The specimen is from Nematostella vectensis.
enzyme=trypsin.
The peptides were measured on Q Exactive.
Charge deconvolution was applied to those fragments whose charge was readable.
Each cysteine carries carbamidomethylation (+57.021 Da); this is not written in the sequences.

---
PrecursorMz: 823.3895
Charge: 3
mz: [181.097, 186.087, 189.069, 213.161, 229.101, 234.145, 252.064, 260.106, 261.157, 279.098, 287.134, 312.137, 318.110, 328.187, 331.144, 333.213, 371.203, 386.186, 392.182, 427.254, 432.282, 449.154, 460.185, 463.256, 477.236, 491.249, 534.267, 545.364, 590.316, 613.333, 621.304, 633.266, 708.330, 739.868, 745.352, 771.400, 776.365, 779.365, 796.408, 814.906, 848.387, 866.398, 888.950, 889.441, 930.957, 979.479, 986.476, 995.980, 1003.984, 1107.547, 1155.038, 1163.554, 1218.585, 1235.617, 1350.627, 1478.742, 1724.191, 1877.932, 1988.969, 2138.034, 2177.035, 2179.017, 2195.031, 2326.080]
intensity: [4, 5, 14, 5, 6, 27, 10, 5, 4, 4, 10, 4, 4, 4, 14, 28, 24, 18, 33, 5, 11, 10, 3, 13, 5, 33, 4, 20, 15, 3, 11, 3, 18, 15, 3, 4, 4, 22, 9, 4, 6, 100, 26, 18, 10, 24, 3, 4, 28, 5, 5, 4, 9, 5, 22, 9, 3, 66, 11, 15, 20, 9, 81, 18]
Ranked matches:
* AAMGMETGQIKDQQISASSYHSK (99%)
Mods: none
Monoisotopic mass: 2467.1472 Da
Intensity explained: 70%
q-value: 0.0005
Protein match: Uncharacterized protein (NEMVEDRAFT_v1g247592, A7SV43)
Organism: Nematostella vectensis
Order taken from the database: G8-Q9, S22-K23
Explained peaks: 234.145 [y2], 371.203 [y3], 534.267 [y4], 621.304 [y5], 708.330 [y6], 779.365 [y7], 866.398 [y8], 979.479 [y9], 1107.547 [y10], 1235.617 [y11], 1350.627 [y12], 1478.742 [y13], 739.868 [y13²⁺], 796.408 [y14²⁺], 888.950 [y16²⁺], 1877.932 [y17], 1003.984 [y18²⁺], 2138.034 [y19], 2195.031 [y20], 2326.080 [y21], 1163.554 [y21²⁺], 331.144 [b4], 745.352 [b14²⁺], 848.387 [y8-H2O], 1218.585 [y11-NH3], 930.957 [y17-NH3²⁺], 1988.969 [y18-H2O], 2177.035 [y20-H2O], 1155.038 [y21-NH3²⁺], 186.087 [int(GQ)], 189.069 [int(MG)], 260.106 [int(AMG)], 287.134 [int(TGQ)], 318.110 [int(GME)], 449.154 [int(MGME)]